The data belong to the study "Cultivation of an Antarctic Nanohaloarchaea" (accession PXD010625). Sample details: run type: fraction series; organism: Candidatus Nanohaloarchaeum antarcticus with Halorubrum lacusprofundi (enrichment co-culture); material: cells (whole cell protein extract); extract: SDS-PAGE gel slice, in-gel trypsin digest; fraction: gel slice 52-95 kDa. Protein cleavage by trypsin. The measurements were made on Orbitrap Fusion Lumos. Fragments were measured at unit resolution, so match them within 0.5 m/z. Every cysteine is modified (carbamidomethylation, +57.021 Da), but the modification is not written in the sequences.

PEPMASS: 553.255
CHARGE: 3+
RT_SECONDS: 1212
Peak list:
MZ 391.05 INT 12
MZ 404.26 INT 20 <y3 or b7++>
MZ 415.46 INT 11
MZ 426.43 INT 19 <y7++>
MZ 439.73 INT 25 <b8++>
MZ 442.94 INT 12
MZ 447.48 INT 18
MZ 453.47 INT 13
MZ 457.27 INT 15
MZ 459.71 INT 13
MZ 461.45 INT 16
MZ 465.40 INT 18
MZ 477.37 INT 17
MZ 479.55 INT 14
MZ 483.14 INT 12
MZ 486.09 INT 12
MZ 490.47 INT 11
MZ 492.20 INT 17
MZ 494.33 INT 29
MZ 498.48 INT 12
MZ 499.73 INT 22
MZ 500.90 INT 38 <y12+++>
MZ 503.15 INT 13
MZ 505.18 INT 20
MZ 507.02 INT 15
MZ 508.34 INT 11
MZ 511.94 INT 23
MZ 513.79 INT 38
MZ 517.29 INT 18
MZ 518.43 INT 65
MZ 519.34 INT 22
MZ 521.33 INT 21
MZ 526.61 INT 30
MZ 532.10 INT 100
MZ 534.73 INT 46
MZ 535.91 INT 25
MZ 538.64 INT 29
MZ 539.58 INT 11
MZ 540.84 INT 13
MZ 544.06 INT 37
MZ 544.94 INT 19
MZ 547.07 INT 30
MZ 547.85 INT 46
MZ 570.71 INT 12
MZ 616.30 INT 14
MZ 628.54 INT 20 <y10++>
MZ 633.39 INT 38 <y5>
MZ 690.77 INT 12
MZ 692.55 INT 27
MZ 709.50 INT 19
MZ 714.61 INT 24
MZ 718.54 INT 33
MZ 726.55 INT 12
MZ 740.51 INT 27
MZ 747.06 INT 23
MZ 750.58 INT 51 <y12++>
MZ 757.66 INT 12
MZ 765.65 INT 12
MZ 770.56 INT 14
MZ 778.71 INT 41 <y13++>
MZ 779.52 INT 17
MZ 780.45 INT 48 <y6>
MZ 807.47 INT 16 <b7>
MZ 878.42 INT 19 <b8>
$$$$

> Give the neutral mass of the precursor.
Mass (neutral) 1656.743 Da, computed as (m/z − 1.00728) × 3.

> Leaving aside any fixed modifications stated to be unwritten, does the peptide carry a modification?
Yes. To report: oxidation on M6.

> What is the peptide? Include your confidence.
TGDEKM[Oxidation]EAFNDRTK
Conf.: confident

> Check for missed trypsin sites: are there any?
It contains 2, located after K5 and R12.